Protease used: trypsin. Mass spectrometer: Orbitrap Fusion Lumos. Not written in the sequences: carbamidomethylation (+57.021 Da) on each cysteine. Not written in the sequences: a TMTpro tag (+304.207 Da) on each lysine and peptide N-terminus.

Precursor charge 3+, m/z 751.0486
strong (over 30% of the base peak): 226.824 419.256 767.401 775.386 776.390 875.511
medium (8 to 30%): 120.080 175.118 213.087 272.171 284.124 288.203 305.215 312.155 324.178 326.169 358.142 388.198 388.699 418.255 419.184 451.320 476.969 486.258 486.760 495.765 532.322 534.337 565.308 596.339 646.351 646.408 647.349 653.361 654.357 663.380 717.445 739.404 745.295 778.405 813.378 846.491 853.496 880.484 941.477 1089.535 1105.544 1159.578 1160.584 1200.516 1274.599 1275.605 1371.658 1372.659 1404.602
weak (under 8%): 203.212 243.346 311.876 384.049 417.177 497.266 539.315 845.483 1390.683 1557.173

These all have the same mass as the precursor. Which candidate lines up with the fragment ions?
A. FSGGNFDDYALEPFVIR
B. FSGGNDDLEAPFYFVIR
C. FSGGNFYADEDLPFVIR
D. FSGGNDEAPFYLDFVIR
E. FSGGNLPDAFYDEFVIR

E: FSGGNLPDAFYDEFVIR. Count of matched b and y ions: 7 for A, 7 for B, 7 for C, 7 for D and 14 for E.

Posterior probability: 99%
Ion assignments:
m/z 120.080: immonium F
m/z 175.118: y1
m/z 284.124: PDA internal
m/z 288.203: y2
m/z 305.215: cleaved tag
m/z 326.169: LPD internal
m/z 534.337: y4
m/z 539.315: b2
m/z 596.339: b3
m/z 646.351: y5-17
m/z 653.361: b4
m/z 663.380: y5
m/z 739.404: a5
m/z 767.401: b5
m/z 778.405: y6
m/z 880.484: b6
m/z 941.477: y7
m/z 1159.578: y9
m/z 1274.599: y10
m/z 1275.605: y10 isotope
m/z 1371.658: y11